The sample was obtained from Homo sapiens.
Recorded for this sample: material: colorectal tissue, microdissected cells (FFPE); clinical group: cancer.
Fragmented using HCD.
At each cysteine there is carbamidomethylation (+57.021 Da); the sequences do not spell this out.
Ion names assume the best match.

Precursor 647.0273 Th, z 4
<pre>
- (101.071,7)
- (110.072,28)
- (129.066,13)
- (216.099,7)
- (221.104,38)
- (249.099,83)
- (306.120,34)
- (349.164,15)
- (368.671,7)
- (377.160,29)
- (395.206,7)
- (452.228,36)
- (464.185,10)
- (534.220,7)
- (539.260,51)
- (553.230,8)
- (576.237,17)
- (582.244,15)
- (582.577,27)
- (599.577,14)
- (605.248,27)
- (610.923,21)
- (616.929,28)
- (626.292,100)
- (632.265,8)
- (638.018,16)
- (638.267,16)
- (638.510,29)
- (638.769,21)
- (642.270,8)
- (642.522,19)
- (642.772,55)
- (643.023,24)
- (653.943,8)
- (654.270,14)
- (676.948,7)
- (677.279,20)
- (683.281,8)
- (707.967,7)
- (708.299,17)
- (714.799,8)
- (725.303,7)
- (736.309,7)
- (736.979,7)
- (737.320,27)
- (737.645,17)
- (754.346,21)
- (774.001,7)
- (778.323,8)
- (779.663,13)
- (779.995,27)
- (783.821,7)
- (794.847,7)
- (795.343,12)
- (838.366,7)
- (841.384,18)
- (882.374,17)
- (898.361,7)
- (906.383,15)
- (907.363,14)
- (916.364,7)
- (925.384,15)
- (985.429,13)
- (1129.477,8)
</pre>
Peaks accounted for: 101.071 is immonium Q, 110.072 is immonium H, 129.066 is int(GA), 216.099 is int(QS), 221.104 is a2, 249.099 is b2, 306.120 is b3, 349.164 is a4, 368.671 is y7-H2O++, 377.160 is b4, 395.206 is y3, 452.228 is y4, 464.185 is b5, 534.220 is b17+++, 539.260 is y5, 553.230 is b18+++, 582.244 is b19+++, 582.577 is b19+++ iso1, 626.292 is y6, 642.522 is parent-H2O++++, 642.772 is parent-NH3++++, 643.023 is parent-NH3++++ iso1, 653.943 is b21+++, 707.967 is y22+++, 736.309 is b8, 736.979 is y23+++, 737.320 is y7-NH3, 754.346 is y7, 779.663 is y25+++, 779.995 is y25+++ iso1, 794.847 is y16++, 795.343 is y16++ iso1, 838.366 is y17++, 841.384 is y8, 907.363 is b20-H2O++, 916.364 is b20++, 925.384 is y19++, 985.429 is y10, 1129.477 is y12
Peptide candidates:
#1 [-17.0265]-QHGASSGQSSSHGQHGSGSSQSSGYGR, secure
Mass error: +5.0 ppm
Source protein: Hornerin (HRNR, Q86YZ3)